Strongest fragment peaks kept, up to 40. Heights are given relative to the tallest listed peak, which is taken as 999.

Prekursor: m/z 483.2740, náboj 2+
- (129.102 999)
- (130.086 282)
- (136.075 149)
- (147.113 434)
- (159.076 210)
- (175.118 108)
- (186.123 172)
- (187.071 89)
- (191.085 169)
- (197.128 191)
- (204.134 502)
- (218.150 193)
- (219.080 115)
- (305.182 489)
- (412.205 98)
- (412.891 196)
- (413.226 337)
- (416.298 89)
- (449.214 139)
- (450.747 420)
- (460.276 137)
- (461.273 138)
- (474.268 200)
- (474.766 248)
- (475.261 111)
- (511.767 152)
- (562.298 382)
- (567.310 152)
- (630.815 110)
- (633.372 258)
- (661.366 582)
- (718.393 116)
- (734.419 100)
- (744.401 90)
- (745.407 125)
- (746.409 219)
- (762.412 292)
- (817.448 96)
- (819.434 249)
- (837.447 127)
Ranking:
1. RYELVTGK [99%]
Modifications: none | Calculated monoisotopic mass: 964.5342 Da | Error: -0.8 ppm | Backbone bonds with an ion: 5 of 7 | Protein match: PRD domain-containing protein (WMQ36_09655, A0ABV1D5G9) | Residues: 49-56 | Neutral mass: 964.533 Da | Order not fixed by the main ion series: R1-E3
Labelled peaks:
- (129.102 999) (y1-H2O)
- (130.086 282) (y1-NH3)
- (136.075 149) (immonium Y)
- (147.113 434) (y1)
- (159.076 210) (internal TG)
- (175.118 108) (none)
- (186.123 172) (y2-H2O)
- (187.071 89) (none)
- (191.085 169) (none)
- (197.128 191) (none)
- (204.134 502) (y2)
- (218.150 193) (none)
- (219.080 115) (none)
- (305.182 489) (y3)
- (412.205 98) (none)
- (412.891 196) (none)
- (413.226 337) (none)
- (416.298 89) (none)
- (449.214 139) (b3)
- (450.747 420) (none)
- (460.276 137) (none)
- (461.273 138) (none)
- (474.268 200) (prec-H2O++)
- (474.766 248) (prec-NH3++)
- (475.261 111) (none)
- (511.767 152) (none)
- (562.298 382) (b4)
- (567.310 152) (none)
- (630.815 110) (none)
- (633.372 258) (a5)
- (661.366 582) (b5)
- (718.393 116) (none)
- (734.419 100) (a6)
- (744.401 90) (b6-H2O)
- (745.407 125) (none)
- (746.409 219) (none)
- (762.412 292) (b6)
- (817.448 96) (none)
- (819.434 249) (b7)
- (837.447 127) (none)

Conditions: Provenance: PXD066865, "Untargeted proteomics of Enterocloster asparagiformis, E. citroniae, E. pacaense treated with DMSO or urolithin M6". Recorded for this sample: material: cell lysate; treatment: vehicle (DMSO); time: 4 h. The protein sample was treated with trypsin for digestion. The spectra were recorded on Orbitrap Fusion.